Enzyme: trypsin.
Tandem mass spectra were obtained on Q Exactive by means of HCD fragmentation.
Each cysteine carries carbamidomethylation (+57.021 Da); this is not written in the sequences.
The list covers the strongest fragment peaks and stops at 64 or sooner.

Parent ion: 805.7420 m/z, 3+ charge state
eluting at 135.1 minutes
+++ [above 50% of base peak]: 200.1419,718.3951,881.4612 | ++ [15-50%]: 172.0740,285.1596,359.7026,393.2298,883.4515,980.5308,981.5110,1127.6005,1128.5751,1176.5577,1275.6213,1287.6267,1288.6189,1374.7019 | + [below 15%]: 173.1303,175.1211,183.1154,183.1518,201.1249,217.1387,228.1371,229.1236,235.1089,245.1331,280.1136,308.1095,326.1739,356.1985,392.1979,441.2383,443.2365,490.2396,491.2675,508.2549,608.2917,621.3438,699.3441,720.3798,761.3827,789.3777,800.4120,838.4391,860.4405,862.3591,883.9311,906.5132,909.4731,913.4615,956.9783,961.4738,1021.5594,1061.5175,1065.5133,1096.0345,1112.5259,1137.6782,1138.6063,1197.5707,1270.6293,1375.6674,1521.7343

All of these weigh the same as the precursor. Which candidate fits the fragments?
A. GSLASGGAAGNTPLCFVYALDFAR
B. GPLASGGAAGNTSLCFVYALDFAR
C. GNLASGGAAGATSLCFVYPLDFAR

Result: C, GNLASGGAAGATSLCFVYPLDFAR. Count the b and y ions that match: 5 for A, 5 for B and 16 for C.

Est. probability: 0.99
Annotation:
y(1): 175.1211
y(3): 393.2298
y(4): 508.2549
y(5): 621.3438
y(6): 718.3951
y(6)^2: 359.7026
y(7): 881.4612
y(7)^2: 441.2383
y(8): 980.5308
y(9): 1127.6005
y(10): 1287.6267
b(2): 172.0740
b(3): 285.1596
b(4): 356.1985
b(9): 699.3441
b(14): 1128.5751
b(15): 1288.6189
internal SL-28: 173.1303
internal SL-18: 183.1154
internal NL-28: 200.1419
internal SL: 201.1249
internal NL: 228.1371
internal CF-28: 280.1136
internal CF: 308.1095
internal PLD: 326.1739